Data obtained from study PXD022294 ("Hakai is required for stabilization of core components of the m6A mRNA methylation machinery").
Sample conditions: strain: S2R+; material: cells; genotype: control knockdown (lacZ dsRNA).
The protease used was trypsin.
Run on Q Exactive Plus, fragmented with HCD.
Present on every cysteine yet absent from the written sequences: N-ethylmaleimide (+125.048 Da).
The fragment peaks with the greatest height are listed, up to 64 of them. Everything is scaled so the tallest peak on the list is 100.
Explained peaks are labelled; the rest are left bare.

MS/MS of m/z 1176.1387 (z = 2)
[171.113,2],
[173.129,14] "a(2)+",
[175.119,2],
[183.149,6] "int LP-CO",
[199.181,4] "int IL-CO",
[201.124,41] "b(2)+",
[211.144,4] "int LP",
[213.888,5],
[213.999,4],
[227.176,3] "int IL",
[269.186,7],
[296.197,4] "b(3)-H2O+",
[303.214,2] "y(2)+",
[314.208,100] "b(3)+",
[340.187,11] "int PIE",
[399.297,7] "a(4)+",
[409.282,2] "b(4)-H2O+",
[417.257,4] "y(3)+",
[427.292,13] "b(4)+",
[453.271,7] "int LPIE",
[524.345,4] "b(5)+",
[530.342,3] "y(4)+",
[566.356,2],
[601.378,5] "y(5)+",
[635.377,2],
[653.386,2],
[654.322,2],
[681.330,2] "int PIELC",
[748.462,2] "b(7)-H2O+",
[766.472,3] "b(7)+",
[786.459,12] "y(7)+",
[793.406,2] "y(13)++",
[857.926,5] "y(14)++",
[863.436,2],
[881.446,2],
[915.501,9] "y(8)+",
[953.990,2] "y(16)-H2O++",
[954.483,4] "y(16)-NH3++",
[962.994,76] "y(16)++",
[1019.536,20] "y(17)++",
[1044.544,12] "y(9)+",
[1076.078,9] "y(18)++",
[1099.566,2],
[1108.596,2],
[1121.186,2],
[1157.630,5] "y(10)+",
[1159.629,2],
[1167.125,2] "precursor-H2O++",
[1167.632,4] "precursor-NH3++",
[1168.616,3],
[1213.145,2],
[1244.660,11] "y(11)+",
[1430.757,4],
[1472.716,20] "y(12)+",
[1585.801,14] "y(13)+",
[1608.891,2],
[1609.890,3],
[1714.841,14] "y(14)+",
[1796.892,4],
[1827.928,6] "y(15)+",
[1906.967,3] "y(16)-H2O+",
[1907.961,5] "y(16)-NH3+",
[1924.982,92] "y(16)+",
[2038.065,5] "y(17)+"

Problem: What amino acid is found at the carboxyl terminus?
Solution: Lysine, written K.

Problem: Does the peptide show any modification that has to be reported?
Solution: The answer is no.

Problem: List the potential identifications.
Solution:
1) SILLPIELCSIEEGQALNRK | 99%

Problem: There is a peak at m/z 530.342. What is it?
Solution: m/z 530.342 is due to y(4)+, that is, the last 4 residues (LNRK), charge 1+.

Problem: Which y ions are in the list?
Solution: y2, y3, y4, y5, y7, y8, y9, y10, y11, y12, y13, y14, y15, y16, y17 and y18.

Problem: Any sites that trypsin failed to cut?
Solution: Cleavage was missed after R19, for a total of 1.